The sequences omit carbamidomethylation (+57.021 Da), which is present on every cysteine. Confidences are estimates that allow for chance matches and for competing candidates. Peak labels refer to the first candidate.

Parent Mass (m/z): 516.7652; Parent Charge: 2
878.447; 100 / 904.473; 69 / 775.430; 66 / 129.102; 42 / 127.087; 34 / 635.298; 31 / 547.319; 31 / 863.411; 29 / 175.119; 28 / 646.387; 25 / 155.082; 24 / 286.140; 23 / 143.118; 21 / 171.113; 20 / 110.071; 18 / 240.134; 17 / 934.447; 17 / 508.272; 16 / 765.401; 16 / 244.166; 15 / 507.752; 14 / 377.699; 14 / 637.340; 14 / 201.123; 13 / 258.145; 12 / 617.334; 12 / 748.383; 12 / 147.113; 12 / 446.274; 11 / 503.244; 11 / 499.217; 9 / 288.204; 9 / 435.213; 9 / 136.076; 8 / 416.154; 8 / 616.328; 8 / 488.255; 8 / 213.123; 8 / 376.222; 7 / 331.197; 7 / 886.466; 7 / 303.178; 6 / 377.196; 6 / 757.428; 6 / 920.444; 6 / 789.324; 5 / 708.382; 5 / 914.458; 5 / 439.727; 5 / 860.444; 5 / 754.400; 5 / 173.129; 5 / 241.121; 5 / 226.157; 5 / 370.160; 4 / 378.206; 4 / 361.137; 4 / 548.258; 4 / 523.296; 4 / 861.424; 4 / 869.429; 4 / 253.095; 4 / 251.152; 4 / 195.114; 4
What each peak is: 175.12 [y1 +R], 523.30 [y5], 637.34 [y7 +GG], 708.38 [y8 +A], 765.40 [y9 +G], 878.45 [y10 +P(ox)], 439.73 [y10++], 488.26 [y11++ +P], 155.08 [b2 +GP], 861.42 [y10-NH3], 127.09 [a2], 240.13 [a3]
Sequence: GPP(ox)GAGGPPGPR 0.90
Modified residues: oxidation on P3
Calculated mass: 1031.5148 Da
Precursor mass error: +1.0 ppm
Intensity explained: 27%
Bond coverage: 7 of 11
Protein match: Collagen alpha-1(III) chain (COL3A1, P04258)
Location: 528-539
Taxon: Bos taurus

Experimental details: Material from Bos taurus was analysed. Sample details: strain: Holstein; material: rumen epithelium. Digestion enzyme: trypsin. Fragmentation was carried out by HCD, with Q Exactive HF as the instrument.